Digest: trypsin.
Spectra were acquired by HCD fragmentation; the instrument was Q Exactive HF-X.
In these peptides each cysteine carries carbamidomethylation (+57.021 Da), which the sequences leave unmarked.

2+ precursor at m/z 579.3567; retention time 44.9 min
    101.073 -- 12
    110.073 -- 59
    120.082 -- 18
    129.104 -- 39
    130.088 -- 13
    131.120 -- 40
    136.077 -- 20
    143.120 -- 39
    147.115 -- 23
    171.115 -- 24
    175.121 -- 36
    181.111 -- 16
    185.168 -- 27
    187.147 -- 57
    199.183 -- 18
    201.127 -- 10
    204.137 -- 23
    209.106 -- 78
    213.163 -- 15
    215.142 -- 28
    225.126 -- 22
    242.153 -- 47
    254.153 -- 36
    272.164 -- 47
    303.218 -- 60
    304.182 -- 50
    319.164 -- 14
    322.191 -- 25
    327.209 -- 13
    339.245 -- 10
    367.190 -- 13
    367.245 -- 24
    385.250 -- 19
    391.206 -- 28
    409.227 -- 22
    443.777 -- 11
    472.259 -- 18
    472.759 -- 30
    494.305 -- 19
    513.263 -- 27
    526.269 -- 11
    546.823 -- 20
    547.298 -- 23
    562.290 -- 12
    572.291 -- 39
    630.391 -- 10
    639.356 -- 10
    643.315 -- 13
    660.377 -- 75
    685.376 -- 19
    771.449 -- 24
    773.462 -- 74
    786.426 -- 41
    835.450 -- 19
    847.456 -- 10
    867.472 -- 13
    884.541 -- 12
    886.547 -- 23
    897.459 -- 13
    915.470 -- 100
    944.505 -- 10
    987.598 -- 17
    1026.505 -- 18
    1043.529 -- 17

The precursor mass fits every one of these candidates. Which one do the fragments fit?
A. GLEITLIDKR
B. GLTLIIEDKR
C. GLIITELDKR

B, which is GLTLIIEDKR.

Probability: 99%
Peak annotations: 660.377 y5; 773.462 y6; 303.218 y2; 272.164 b3; 143.120 a2; 254.153 b3-H2O; 175.121 y1; 171.115 b2; 886.547 y7; 385.250 b4; 494.305 y8++; 987.598 y8; 443.777 y7++
Likely also present: IQETLYFSR (2+), giving 242.153 b2; 409.227 y3; 572.291 y4; 685.376 y5; 786.426 y6; 915.470 y7; 1043.529 y8